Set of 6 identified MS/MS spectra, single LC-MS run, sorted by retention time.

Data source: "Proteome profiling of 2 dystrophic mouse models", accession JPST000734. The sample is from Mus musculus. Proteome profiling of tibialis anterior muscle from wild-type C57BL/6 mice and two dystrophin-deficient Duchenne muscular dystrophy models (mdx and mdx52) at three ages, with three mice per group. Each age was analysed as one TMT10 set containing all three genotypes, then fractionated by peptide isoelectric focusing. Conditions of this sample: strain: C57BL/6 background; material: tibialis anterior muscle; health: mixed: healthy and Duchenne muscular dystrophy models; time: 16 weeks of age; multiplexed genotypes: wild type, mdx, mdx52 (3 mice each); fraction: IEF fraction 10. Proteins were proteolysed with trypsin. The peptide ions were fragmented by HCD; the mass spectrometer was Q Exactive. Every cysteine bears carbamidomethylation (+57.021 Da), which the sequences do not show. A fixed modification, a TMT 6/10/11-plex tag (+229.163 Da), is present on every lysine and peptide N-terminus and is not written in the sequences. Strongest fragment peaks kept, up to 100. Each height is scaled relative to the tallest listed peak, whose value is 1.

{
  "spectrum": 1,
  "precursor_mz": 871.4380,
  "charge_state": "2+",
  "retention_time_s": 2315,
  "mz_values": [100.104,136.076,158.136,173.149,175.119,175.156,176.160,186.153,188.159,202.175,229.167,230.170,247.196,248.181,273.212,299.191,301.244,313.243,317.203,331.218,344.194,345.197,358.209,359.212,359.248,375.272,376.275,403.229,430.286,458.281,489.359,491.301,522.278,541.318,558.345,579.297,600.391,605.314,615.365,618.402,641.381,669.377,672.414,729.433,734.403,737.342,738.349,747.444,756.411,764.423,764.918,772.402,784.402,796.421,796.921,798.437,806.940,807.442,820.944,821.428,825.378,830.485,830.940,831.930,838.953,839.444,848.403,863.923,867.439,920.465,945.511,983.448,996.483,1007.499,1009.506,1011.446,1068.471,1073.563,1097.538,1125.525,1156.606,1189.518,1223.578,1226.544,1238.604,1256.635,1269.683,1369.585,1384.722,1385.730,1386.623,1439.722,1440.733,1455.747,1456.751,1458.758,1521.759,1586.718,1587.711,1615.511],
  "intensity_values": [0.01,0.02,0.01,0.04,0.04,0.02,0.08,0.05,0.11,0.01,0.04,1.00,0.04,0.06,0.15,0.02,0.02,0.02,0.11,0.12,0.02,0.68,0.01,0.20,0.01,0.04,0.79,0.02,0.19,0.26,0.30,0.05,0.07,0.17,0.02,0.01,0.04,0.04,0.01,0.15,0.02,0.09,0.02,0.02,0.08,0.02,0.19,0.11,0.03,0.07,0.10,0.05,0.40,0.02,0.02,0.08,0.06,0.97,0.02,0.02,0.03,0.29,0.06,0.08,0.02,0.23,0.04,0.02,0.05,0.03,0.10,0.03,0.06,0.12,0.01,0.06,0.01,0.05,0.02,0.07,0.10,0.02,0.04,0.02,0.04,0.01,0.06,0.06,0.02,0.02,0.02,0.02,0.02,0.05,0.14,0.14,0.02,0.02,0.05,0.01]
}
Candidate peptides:
1. DLM(ox)QDM(ox)EELK - near certain, 99%
Modifications: oxidation on M3 and oxidation on M6; Formula: C67[13C]8H126N14[15N]2O26S2; Precursor mass error: -3.7 ppm; Backbone bonds with an ion: 9 of 9; Stretches of unproven order: none
Peak labels:
| m/z | ion |
|---|---|
| 230.170 | whole tag |
| 376.275 | y1 |
| 345.197 | b1 |
| 784.402 | b5-CH4SO |
| 489.359 | y2 |
| 830.485 | y5-CH4SO |
| 458.281 | b2 |
| 839.444 | precursor-CH4SO(2+) |
| 430.286 | a2 |
| 541.318 | b3-CH4SO |
| 618.402 | y3 |
| 747.444 | y4 |
| 317.203 | a1 |
| 945.511 | y6-CH4SO |
| 669.377 | b4-CH4SO |
| 1073.563 | y7-CH4SO |
| 605.314 | b3 |
| 848.403 | b5 |
| 600.391 | y3-H2O |
| 729.433 | y4-H2O |
| 1189.518 | b8-CH4SO |
| 359.248 | y1-NH3 |
| 1009.506 | y6 |

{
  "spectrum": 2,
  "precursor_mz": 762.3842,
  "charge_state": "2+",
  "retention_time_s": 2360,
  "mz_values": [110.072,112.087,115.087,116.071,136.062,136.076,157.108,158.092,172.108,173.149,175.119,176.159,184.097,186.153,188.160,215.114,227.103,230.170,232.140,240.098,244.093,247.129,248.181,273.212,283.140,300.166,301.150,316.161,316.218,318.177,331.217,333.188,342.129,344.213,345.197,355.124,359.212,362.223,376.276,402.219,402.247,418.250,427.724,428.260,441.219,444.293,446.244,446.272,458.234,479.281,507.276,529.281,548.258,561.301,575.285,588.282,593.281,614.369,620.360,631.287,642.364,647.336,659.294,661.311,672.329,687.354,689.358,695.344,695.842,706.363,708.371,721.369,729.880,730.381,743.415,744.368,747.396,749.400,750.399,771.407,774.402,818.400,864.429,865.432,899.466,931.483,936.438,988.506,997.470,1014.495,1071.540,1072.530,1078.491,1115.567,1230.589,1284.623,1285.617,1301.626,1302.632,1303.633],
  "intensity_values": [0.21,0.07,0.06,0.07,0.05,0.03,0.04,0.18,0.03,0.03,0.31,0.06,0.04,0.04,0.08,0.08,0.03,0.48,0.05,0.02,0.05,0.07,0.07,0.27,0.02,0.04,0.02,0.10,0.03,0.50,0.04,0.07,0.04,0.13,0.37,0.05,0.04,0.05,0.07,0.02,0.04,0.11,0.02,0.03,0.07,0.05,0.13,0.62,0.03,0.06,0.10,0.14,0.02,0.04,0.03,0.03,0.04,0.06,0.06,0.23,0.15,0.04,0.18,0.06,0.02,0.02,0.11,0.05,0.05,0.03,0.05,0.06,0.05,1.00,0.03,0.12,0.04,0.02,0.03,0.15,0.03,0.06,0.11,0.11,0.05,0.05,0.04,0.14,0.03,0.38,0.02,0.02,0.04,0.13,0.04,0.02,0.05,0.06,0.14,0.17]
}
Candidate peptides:
1. DTM(ox)LEQDITGR - near certain, 99%
Modifications: oxidation on M3; Formula: C59[13C]4H107N16[15N]O24S; Precursor mass error: +2.5 ppm; Backbone bonds with an ion: 10 of 10; Stretches of unproven order: none
Peak labels:
| m/z | ion |
|---|---|
| 730.381 | precursor-CH4SO(2+) |
| 446.272 | y4 |
| 230.170 | whole tag |
| 1014.495 | b7-CH4SO |
| 345.197 | b1 |
| 175.119 | y1 |
| 158.092 | y1-NH3 |
| 642.364 | b4-CH4SO |
| 771.407 | b5-CH4SO |
| 529.281 | b3-CH4SO |
| 1115.567 | y10-CH4SO |
| 446.244 | b2 |
| 689.358 | y6 |
| 418.250 | a2 |
| 316.161 | y3-NH3 |
| 215.114 | y2-NH3 |
| 333.188 | y3 |
| 112.087 | imm R-NH3 |
| 818.400 | y7 |
| 232.140 | y2 |
| 931.483 | y8 |
| 899.466 | b6-CH4SO |
| 561.301 | y5 |
| 157.108 | y1-H2O |
| 593.281 | b3 |
| 1078.491 | b7 |
| 706.363 | b4 |
| 428.260 | y4-H2O |
| 672.329 | y6-NH3 |

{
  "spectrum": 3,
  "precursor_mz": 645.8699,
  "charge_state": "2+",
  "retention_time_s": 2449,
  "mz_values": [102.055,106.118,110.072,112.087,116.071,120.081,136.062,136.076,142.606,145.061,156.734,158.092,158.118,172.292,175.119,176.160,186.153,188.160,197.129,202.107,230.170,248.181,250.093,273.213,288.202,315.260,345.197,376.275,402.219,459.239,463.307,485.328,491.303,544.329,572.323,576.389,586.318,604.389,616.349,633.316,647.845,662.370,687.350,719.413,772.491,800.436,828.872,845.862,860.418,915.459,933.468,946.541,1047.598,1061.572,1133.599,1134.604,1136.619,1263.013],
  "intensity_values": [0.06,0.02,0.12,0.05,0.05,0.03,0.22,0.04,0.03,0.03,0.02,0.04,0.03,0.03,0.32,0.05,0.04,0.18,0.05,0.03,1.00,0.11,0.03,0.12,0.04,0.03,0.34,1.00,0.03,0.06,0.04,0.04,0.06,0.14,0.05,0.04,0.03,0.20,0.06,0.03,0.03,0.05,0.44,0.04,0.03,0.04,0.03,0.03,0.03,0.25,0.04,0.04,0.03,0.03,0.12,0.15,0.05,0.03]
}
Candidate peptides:
1. DGGLDLDK - near certain, 99%
Modifications: only the fixed ones; Formula: C50[13C]8H97N11[15N]2O19; Precursor mass error: +1.5 ppm; Backbone bonds with an ion: 7 of 7; Stretches of unproven order: none
Peak labels:
| m/z | ion |
|---|---|
| 376.275 | y1 |
| 230.170 | whole tag |
| 687.350 | b5 |
| 345.197 | b1 |
| 915.459 | b7 |
| 604.389 | y3 |
| 544.329 | a4 |
| 459.239 | b3 |
| 491.303 | y2 |
| 572.323 | b4 |
| 719.413 | y4 |
| 946.541 | y7 |
| 800.436 | b6 |
| 402.219 | b2 |

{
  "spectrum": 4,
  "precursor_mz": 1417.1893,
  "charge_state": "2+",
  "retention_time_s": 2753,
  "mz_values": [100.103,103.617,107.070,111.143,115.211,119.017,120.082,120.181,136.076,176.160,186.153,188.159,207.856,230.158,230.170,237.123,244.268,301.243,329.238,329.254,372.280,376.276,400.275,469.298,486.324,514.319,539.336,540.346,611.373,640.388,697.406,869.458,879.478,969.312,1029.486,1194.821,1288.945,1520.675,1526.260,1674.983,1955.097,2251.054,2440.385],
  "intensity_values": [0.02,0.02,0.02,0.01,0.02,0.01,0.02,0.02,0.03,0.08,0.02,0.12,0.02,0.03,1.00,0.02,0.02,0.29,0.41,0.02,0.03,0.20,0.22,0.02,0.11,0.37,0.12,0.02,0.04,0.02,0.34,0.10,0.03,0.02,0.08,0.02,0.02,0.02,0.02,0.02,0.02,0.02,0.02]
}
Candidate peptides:
1. VANPSGNLTDTYVQDCGDGTYK - very likely, 90%
Modifications: only the fixed ones; Formula: C115[13C]8H191N29[15N]2O43S; Precursor mass error: -0.0 ppm; Backbone bonds with an ion: 10 of 21; Stretches of unproven order: S5-N7, L8-D15, C16-D18
Peak labels:
| m/z | ion |
|---|---|
| 230.170 | whole tag |
| 329.238 | b1 |
| 514.319 | b3 |
| 697.406 | y4 |
| 301.243 | a1 |
| 400.275 | b2 |
| 376.276 | y1 |
| 539.336 | y2 |
| 486.324 | a3 |
| 869.458 | b7 |
| 1029.486 | y7 |
| 611.373 | b4 |
| 136.076 | imm Y |
| 372.280 | a2 |
| 640.388 | y3 |

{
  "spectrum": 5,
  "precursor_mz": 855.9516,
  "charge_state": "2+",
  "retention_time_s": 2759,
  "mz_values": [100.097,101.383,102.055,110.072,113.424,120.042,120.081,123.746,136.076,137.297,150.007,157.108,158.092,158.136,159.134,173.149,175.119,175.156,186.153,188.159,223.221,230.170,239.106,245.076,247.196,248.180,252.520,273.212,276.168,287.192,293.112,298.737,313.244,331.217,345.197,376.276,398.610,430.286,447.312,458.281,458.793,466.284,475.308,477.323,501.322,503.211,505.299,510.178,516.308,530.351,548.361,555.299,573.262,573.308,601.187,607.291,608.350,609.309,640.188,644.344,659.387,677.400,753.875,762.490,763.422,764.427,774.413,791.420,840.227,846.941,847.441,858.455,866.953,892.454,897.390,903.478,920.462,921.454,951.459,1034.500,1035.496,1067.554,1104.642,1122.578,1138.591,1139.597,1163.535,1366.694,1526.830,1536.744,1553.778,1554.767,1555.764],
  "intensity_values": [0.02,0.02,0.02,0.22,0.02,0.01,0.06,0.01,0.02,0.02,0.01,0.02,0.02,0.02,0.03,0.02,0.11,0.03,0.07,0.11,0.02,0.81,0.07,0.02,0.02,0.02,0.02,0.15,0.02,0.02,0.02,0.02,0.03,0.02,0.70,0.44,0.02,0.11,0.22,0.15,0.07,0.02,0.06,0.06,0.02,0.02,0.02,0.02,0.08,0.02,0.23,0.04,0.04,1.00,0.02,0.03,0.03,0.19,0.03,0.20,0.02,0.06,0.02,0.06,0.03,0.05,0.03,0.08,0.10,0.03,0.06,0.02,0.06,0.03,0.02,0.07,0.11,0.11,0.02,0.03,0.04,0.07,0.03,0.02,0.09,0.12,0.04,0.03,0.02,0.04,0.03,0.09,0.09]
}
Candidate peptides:
1. DLDAFENETAK - near certain, 99%
Modifications: only the fixed ones; Formula: C69[13C]8H121N15[15N]2O26; Precursor mass error: +0.5 ppm; Backbone bonds with an ion: 10 of 10; Stretches of unproven order: none
Peak labels:
| m/z | ion |
|---|---|
| 573.308 | b3 |
| 230.170 | whole tag |
| 345.197 | b1 |
| 376.276 | y1 |
| 548.361 | y3 |
| 447.312 | y2 |
| 644.344 | b4 |
| 458.281 | b2 |
| 1139.597 | y8 13C |
| 430.286 | a2 |
| 920.462 | b6 |
| 1138.591 | y8 |
| 791.420 | b5 |
| 1067.554 | y7 |
| 120.081 | imm F |
| 847.441 | precursor-NH3(2+) |
| 677.400 | y4 |
| 1163.535 | b8 |
| 555.299 | b3-H2O |
| 763.422 | a5 |
| 1366.694 | y10 |
| 892.454 | a6 |
| 846.941 | precursor-H2O(2+) |
| 774.413 | y5-NH3 |
| 1034.500 | b7 |
| 659.387 | y4-H2O |
| 102.055 | imm E |
| 530.351 | y3-H2O |

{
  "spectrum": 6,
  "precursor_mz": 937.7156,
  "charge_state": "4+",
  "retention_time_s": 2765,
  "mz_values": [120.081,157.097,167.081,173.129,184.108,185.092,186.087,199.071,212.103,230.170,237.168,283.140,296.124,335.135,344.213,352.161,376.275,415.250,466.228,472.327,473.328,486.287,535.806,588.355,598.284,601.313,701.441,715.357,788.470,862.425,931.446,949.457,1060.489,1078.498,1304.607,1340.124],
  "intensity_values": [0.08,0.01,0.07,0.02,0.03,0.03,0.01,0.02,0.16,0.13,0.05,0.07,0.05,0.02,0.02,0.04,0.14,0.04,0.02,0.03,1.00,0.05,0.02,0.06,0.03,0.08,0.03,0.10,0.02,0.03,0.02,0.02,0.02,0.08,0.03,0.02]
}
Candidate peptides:
1. NAADNFSEPSESSGAITARDEIDAPNASLDPK - very likely, 90%
Modifications: only the fixed ones; Formula: C152[13C]8H253N41[15N]2O60; Precursor mass error: +1.5 ppm; Backbone bonds with an ion: 14 of 31; Stretches of unproven order: P9-A24, P25-A27
Peak labels:
| m/z | ion |
|---|---|
| 473.328 | y2 |
| 212.103 | internal-PN |
| 376.275 | y1 |
| 230.170 | whole tag |
| 715.357 | b5 |
| 120.081 | imm F |
| 601.313 | b4 |
| 1078.498 | b8 |
| 283.140 | internal-APN |
| 167.081 | internal-PS-H2O |
| 588.355 | y3 |
| 486.287 | b3 |
| 237.168 | y2(2+) |
| 415.250 | b2 |
| 862.425 | b6 |
| 185.092 | internal-PS |
| 598.284 | internal-PNASLD |
| 184.108 | internal-PN-CO |
| 701.441 | y4 |
| 344.213 | b1 |
| 535.806 | y8(2+) |
| 1060.489 | b8-H2O |
| 788.470 | y5 |
| 949.457 | b7 |
| 931.446 | b7-H2O |
| 157.097 | internal-PS-CO |
| 186.087 | internal-NA |